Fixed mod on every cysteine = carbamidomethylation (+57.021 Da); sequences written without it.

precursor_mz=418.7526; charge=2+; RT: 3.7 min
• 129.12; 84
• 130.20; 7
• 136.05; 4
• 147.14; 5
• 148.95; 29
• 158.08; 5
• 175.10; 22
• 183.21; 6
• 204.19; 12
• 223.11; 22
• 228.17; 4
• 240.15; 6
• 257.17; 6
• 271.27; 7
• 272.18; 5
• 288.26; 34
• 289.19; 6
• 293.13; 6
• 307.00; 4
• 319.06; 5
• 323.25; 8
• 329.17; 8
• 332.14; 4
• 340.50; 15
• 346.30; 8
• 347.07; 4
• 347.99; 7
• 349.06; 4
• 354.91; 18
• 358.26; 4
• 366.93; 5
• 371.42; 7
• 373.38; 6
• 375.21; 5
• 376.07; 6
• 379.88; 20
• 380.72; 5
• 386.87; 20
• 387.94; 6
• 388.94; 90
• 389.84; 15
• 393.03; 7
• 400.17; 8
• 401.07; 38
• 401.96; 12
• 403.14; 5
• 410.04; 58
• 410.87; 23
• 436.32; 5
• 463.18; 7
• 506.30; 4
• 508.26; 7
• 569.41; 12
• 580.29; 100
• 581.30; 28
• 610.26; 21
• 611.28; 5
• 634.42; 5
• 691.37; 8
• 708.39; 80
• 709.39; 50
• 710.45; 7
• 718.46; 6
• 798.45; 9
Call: KPPLEPR, probable
Molecular formula: C38H65N11O10
Calculated monoisotopic mass: 835.4916 Da
Precursor error: -1.1 ppm
Intensity explained: 24%
Bond coverage: 4 of 6
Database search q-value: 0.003
Protein: Tenascin-X (TNXB, P22105)
Protein positions: 1573-1579
Species: Homo sapiens
Precursor neutral mass: 835.491 Da
Peptide ends: one end was not made by the enzyme
Ions assigned: 158.08 (y1-NH3), 175.10 (y1), 323.25 (b3), 354.91 (y6^2+), 401.07 (y3), 401.96 (y3 M+1), 410.04 (p-H2O^2+), 436.32 (b4), 691.37 (y6-NH3), 708.39 (y6)

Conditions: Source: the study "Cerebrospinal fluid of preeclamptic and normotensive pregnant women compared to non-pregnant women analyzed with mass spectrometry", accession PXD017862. This sample is of Homo sapiens origin. Sample conditions: material: cerebrospinal fluid. Enzyme used for proteolysis: trypsin. Mass spectrometer Orbitrap Fusion Lumos, fragmentation HCD. Fragment masses are of low resolution, good to about 0.5 m/z.